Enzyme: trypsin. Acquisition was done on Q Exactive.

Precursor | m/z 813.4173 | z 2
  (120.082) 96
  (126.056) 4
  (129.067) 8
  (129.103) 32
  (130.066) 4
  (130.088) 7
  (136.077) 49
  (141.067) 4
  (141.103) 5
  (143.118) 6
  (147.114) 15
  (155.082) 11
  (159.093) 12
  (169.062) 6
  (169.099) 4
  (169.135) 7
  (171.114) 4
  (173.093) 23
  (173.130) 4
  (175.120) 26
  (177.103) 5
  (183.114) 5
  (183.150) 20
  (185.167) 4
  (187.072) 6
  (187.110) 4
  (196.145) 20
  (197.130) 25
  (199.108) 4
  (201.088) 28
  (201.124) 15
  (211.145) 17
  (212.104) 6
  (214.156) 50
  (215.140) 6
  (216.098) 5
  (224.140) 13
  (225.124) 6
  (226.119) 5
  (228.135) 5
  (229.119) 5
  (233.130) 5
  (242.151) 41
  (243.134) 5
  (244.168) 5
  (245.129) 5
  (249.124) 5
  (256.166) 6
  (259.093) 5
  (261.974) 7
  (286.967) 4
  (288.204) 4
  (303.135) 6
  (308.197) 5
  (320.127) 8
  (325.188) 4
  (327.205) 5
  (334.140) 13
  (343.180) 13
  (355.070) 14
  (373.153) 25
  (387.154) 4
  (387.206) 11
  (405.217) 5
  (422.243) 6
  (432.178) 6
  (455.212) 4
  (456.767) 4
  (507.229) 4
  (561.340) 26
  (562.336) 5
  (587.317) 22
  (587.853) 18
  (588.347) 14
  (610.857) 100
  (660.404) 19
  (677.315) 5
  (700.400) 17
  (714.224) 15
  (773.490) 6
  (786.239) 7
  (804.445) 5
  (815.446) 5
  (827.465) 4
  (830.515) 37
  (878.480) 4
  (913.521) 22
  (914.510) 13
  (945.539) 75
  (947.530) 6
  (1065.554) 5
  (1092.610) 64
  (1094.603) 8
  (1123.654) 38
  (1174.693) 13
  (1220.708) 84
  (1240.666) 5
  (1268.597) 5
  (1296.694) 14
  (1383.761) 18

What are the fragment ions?
F immonium at 120.082, a2 at 173.093, y1 at 175.120, b2 at 201.088, y2 at 288.204, int(FN[Deamidated]G) at 320.127, int(EGF) at 334.140, b4 at 387.154, y5 at 561.340, y6 at 660.404, y7 at 773.490, y8 at 830.515, y9 at 945.539, y10 at 1092.610, y12 at 1296.694

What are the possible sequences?
AEEGFFN[Deamidated]GLVSSVIR (confident)